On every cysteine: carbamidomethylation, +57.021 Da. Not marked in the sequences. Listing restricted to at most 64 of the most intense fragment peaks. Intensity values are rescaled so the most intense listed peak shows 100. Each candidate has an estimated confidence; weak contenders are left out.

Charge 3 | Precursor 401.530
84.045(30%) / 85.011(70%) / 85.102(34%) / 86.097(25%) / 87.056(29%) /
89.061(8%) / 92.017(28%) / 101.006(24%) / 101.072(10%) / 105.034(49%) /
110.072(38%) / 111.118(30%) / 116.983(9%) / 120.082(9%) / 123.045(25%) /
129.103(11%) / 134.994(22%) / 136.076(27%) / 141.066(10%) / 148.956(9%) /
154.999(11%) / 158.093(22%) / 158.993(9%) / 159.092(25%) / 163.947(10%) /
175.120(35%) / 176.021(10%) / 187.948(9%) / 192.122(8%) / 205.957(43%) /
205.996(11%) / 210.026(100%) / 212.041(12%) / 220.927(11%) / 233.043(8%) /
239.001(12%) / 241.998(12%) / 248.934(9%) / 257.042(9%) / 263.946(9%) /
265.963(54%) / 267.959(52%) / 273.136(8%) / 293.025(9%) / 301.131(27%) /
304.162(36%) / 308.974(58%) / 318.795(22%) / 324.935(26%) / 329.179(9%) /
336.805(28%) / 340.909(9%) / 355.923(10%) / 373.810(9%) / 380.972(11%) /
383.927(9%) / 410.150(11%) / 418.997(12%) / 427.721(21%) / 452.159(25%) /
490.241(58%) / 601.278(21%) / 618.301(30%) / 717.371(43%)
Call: NAYHVQWER, 99%
Mods: none
Monoisotopic mass: 1201.5629 Da
Backbone bonds with an ion: 6 of 8
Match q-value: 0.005
Order not shown by the fragments: N1-Y3
Fragment assignments: E-H2O immonium at 84.045, a1 at 87.056, Q immonium at 101.072, H immonium at 110.072, Y immonium at 136.076, a2 at 158.093, W immonium at 159.092, y1 at 175.120, y2 at 304.162, y6²⁺ at 427.721, y3 at 490.241, y4-NH3 at 601.278, y4 at 618.301, y5 at 717.371

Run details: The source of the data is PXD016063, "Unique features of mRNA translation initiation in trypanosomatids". The study's record names Leishmania tarentolae and Trypanosoma cruzi strain CL Brener. Peptides were produced with trypsin as the protease. The peptides were measured on Q Exactive.